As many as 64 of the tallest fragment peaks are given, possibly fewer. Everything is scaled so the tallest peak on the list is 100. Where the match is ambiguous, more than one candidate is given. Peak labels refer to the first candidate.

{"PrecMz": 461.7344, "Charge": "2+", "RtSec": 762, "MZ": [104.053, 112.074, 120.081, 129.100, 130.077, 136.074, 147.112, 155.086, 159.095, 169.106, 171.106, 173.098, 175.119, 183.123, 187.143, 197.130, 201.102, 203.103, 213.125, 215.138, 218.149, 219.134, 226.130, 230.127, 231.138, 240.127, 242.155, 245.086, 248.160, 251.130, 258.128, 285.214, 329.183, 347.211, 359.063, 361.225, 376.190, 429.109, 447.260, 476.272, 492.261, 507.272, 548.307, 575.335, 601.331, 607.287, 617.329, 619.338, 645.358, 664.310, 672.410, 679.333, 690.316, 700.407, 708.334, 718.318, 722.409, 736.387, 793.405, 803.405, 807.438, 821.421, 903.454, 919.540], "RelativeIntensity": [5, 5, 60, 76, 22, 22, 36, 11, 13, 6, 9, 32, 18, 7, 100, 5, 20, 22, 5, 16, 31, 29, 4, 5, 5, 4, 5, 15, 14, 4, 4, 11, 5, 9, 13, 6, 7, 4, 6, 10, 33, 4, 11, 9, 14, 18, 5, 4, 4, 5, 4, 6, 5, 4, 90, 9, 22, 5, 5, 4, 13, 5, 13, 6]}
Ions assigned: 187.143 -> a2 | 708.334 -> y6 | 492.261 -> y4 | 175.119 -> y1 | 607.287 -> y5 | 215.138 -> b2 | 361.225 -> y3 | 197.130 -> b2-H2O | 104.053 -> M immonium | 821.421 -> y7 | 690.316 -> y6-H2O | 803.405 -> y7-H2O
Leading candidate: TLTDMSVR (0.90)
Calculated monoisotopic mass: 921.4590 Da | Intensity explained: 31% | Neutral mass: 921.454 Da | Stretches of unproven order: S6-V7

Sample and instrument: Proteolysis was carried out with trypsin.